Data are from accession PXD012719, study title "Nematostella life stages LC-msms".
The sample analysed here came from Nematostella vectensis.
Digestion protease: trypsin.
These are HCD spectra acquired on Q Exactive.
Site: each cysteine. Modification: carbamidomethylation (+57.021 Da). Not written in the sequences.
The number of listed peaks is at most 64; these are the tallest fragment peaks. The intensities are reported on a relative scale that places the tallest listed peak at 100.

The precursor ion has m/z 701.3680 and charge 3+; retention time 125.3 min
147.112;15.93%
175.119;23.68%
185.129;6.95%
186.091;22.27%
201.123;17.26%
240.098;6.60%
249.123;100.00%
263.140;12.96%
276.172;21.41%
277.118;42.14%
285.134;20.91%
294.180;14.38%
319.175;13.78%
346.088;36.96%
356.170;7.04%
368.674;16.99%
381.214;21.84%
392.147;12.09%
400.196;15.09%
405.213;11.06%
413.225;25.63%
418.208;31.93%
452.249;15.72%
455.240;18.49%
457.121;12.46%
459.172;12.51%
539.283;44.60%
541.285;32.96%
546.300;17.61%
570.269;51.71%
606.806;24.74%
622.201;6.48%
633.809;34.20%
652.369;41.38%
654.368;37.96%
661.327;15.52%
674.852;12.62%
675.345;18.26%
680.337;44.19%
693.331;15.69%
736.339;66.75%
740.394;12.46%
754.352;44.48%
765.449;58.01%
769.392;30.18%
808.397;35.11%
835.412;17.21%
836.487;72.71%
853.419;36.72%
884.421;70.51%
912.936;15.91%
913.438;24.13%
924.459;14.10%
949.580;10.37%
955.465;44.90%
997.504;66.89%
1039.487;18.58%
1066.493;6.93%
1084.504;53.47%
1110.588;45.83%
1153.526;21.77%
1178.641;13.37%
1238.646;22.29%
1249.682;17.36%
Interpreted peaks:
mz,ion
147.112,y1
294.180,y2
381.214,y3
452.249,y4
539.283,y5
652.369,y6
765.449,y7
836.487,y8
949.580,y9
1178.641,y11
1249.682,y12
285.134,b2
356.170,b3
455.240,b4
570.269,b5
754.352,b7
853.419,b8
924.459,b9
1039.487,b10
1153.526,b11
633.809,b12++
276.172,y2-H2O
736.339,b7-H2O
368.674,b7-H2O++
835.412,b8-H2O
418.208,b8-H2O++
185.129,internal LA
201.123,internal LS
Matches:
* HFAVDPSVADNLALLSASFK [0.99]
Modifications: none
Molecular formula: C96H148N24O29
Theoretical neutral mass: 2101.0844 Da
Bonds covered: 17 of 19
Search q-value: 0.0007
From protein: Dolichyl-diphosphooligosaccharide--protein glycosyltransferase subunit 1 (NEMVEDRAFT_v1g241029, A7RVR9)
Taxon: Nematostella vectensis
Neutral mass: 2101.082 Da
Specificity: one end was not made by the enzyme